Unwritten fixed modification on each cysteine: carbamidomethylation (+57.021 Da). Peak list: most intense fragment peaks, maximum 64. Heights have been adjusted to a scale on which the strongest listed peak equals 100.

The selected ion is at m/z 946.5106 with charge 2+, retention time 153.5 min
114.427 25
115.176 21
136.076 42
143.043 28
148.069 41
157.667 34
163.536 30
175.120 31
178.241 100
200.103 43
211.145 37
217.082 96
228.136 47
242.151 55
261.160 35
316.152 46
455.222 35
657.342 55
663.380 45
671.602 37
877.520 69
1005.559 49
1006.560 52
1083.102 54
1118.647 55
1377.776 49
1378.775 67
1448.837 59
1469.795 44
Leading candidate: SEVQASTALQTIQQFLK (99%)
Formula: C83H138N22O28 | Precursor error: +0.8 ppm | Backbone bonds with an ion: 8 of 16 | Protein's organism: Caenorhabditis elegans | Residues whose order the peaks leave open: S1-E2, S6-A8, T11-I12, Q13-K17
Labelled peaks:
114.427 25 n/a
115.176 21 n/a
136.076 42 n/a
143.043 28 n/a
148.069 41 n/a
157.667 34 n/a
163.536 30 n/a
175.120 31 n/a
178.241 100 n/a
200.103 43 n/a
211.145 37 n/a
217.082 96 b2
228.136 47 n/a
242.151 55 n/a
261.160 35 n/a
316.152 46 b3
455.222 35 n/a
657.342 55 n/a
663.380 45 y5
671.602 37 n/a
877.520 69 y7
1005.559 49 y8
1006.560 52 y8 isotope
1083.102 54 n/a
1118.647 55 y9
1377.776 49 y12
1378.775 67 y12 isotope
1448.837 59 y13
1469.795 44 n/a

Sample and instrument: This sample is of Caenorhabditis elegans origin. Sample details: material: whole body; genotype: wild type; treatment: Pseudomonas lurida MYb11; time: 12 h post L4 (young adult); medium: peptone-free medium plates. The proteins had been digested by trypsin. Fragmentation: HCD; instrument: Orbitrap Fusion Lumos.